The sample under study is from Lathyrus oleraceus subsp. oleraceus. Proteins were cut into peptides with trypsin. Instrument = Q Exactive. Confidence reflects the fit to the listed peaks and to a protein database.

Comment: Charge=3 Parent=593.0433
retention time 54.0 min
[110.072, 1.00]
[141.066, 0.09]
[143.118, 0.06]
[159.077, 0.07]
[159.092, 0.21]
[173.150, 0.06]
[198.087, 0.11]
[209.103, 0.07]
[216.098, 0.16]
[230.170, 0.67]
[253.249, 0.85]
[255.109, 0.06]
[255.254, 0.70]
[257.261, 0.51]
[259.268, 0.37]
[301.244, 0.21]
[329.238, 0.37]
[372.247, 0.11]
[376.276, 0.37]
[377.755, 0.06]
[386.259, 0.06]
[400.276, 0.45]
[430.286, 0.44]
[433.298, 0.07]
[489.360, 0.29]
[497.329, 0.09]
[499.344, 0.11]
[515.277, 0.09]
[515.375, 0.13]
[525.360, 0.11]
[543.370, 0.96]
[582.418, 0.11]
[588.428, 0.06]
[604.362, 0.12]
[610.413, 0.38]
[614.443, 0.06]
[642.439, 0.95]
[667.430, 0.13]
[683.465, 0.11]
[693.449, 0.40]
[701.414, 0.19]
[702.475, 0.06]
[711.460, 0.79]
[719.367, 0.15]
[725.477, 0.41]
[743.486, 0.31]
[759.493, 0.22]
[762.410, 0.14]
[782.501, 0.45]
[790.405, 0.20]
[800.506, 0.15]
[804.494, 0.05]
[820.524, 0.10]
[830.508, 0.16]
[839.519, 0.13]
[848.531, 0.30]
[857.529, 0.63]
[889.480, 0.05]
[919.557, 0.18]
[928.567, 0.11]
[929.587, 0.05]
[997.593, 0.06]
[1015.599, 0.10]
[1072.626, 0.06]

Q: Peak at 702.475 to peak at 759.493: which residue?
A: The gap comes to 57.018. The residue that fits is glycine (G), residue mass 57.021.

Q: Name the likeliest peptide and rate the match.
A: [+229.1629]-VAPLTHAVGNVLK[+229.1629]
ID confidence: 99%
Competing matches: nothing close

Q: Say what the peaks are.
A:
  110.072 immonium H
  711.460 b5+
  230.170 tag ion
  400.276 b2+
  693.449 b5-H2O+
  610.413 b4+
  329.238 b1+
  376.276 y1+
  489.360 y2+
  759.493 y5+
  301.244 a1+
  919.557 b7+
  830.508 b6-H2O+
  683.465 a5+
  582.418 a4+
  497.329 b3+
  588.428 y3+
  702.475 y4+

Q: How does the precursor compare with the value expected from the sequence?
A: Against the calculated m/z of 593.0415, the error is +3.0 ppm.

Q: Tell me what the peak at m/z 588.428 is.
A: That's y3+ at m/z 588.428, in other words the last 3 residues (VLK), charge 1+.

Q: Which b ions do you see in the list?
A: b1, b2, b3, b4, b5 and b7.